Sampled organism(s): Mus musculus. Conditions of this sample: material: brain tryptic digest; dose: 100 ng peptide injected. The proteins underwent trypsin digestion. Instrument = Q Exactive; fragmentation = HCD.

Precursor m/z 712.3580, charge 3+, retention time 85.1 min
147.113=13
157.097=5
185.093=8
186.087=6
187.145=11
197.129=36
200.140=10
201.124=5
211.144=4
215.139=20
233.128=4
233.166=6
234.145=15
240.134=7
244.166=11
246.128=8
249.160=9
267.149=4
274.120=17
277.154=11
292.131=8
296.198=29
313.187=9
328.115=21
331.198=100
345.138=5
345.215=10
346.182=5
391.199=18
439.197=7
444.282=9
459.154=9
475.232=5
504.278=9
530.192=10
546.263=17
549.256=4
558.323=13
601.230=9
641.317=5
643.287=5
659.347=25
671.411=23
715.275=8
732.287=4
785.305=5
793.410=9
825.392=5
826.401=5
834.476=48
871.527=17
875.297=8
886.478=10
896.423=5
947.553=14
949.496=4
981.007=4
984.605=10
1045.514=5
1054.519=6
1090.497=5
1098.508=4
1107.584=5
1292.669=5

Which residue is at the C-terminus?
Lysine, symbol K.

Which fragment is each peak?
147.11 (y1 +K); 234.15 (y2 +S); 331.20 (y3 +P); 444.28 (y4 +I); 558.32 (y5 +N); 671.41 (y6 +L); 834.48 (y7 +Y); 947.55 (y8 +I); 1107.58 (y9 +C[Carbamidomethyl]); 1292.67 (y11 +AN); 215.14 (b2 +LT); 641.32 (b6); 313.19 (y3-18); 157.10 (y3-18^2); 197.13 (b2-18); 296.20 (b3-18); 896.42 (b9-18); 187.15 (a2); 185.09 (int(PS)); 186.09 (int(AN)); 201.12 (int(TV)); 211.14 (int(IP)); 249.16 (int(IY-28)); 277.15 (int(IY)); 328.12 (int(PDD)); 391.20 (int(YLN)); 459.15 (int(PDDM)); 530.19 (int(PDDMA)); 601.23 (int(PDDMAA))

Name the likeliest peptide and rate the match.
1. LTVPDDMAANC[Carbamidomethyl]IYLNIPSK (0.99)

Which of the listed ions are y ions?
y1, y2, y3, y4, y5, y6, y7, y8, y9 and y11.

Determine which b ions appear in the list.
b2 and b6.